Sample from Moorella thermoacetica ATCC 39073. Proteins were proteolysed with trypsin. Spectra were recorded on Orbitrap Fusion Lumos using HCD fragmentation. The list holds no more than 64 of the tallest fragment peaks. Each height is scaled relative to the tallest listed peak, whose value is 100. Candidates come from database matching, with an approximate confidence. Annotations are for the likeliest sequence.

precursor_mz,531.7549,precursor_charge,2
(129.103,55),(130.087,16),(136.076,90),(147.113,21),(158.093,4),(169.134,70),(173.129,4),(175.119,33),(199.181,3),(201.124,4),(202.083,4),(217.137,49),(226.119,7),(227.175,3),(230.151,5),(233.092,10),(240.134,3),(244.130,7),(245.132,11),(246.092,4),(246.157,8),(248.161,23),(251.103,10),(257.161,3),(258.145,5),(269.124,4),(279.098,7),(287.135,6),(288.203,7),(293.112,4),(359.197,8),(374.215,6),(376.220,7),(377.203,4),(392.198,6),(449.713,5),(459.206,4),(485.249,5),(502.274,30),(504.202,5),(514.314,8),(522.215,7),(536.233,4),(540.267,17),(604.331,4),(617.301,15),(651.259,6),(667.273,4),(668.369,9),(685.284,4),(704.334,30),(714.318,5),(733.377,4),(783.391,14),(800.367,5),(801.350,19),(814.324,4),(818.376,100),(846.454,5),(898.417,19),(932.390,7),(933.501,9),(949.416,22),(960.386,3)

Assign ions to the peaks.
158.093 [y1-NH3], 175.119 [y1], 217.137 [a2], 245.132 [b2], 246.157 [y2], 374.215 [y3], 485.249 [y4-NH3], 502.274 [y4], 617.301 [y5], 704.334 [y6], 800.367 [y7-H2O], 801.350 [y7-NH3], 818.376 [y7], 932.390 [y8-NH3], 949.416 [y8]

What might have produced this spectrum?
{"LMNSDQQAR": 0.99}

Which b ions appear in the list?
b2.

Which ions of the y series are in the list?
y1, y2, y3, y4, y5, y6, y7 and y8.

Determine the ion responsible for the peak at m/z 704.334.
Ion: y6. m/z: 704.334. Corresponds to the last 6 residues (SDQQAR), charge 1+.